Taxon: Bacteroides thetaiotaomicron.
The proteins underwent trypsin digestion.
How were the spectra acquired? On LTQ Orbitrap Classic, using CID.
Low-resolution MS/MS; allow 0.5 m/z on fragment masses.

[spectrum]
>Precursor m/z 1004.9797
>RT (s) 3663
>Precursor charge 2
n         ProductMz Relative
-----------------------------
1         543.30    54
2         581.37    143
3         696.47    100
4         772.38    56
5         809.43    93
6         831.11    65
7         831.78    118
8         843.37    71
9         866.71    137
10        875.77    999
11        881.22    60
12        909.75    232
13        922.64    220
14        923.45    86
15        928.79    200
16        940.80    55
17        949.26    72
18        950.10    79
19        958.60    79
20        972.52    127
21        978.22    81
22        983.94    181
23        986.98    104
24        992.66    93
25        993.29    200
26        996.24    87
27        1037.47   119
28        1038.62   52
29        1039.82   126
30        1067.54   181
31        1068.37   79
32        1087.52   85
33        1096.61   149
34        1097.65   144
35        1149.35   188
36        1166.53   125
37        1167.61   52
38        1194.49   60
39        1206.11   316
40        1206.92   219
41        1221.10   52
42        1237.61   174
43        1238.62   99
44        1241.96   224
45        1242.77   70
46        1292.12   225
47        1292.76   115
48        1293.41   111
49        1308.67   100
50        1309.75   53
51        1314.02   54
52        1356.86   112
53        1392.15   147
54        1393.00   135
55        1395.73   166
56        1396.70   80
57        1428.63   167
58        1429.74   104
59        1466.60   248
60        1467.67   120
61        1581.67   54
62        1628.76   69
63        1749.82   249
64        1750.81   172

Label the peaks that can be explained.
581.37 y5, 696.47 y6 +D, 809.43 y7 +L, 922.64 y8 +L, 1037.47 y9 +D, 1166.53 y10 +E, 1237.61 y11 +A, 1308.67 y12 +A, 1395.73 y13 +S, 1466.60 y14 +A, 1581.67 y15 +D, 1749.82 y17 +PA, 875.77 y17++, 543.30 b5, 772.38 b8 +ASA, 843.37 b9 +A, 972.52 b10 +E, 1087.52 b11 +D, 1428.63 b14 +LLD, 1628.76 b16 +AE, 996.24 precursor-H2O++, 923.45 y8 isotope, 1038.62 y9 isotope, 1167.61 y10 isotope, 1238.62 y11 isotope, 1309.75 y12 isotope, 1396.70 y13 isotope, 1429.74 b14 isotope, 1467.67 y14 isotope, 1750.81 y17 isotope

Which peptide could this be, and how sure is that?
1) MKPADASAAEDLLDAEAYK [0.99]